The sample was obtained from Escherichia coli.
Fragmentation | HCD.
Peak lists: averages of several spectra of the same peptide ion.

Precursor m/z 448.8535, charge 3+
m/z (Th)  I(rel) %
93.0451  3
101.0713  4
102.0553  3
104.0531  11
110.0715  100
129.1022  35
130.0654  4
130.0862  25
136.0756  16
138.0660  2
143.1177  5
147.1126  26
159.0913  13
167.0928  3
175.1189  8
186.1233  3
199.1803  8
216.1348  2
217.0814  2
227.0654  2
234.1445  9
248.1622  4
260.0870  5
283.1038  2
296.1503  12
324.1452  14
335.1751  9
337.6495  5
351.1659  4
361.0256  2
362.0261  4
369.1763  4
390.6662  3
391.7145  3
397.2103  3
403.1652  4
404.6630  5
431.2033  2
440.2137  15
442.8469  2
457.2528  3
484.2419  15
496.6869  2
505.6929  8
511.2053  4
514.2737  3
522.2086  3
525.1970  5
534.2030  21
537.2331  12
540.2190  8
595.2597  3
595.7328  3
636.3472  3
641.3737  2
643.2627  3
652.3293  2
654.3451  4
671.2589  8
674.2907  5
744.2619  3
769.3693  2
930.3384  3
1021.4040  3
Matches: {"HWSEMHSDGMK": "almost certain, 99%"}
Chemical formula: C56H81N17O18S2
Calculated monoisotopic mass: 1343.5387 Da
Matched intensity: 69%
Annotation: 110.0715: immonium H, 129.1022: y(1)-18, 147.1126: y(1), 130.0862: y(1)-17, 534.2030: b(9)^2, 324.1452: b(2), 159.0913: immonium W, 296.1503: a(2), 537.2331: y(5), 104.0531: immonium M, 335.1751: y(3), 505.6929: b(8)^2, 671.2589: b(5), 540.2190: b(4), 674.2907: y(6), 525.1970: b(9)-18^2, 404.6630: b(6)^2, 337.6495: y(6)^2, 260.0870: int SDG, 511.2053: y(9)^2, 403.1652: y(7)^2, 595.7328: y(10)-17^2, 102.0553: immonium E, 522.2086: b(4)-18, 1021.4040: y(9), 643.2627: a(5), 496.6869: b(8)-18^2, 442.8469: precursor-18^3, 217.0814: int SE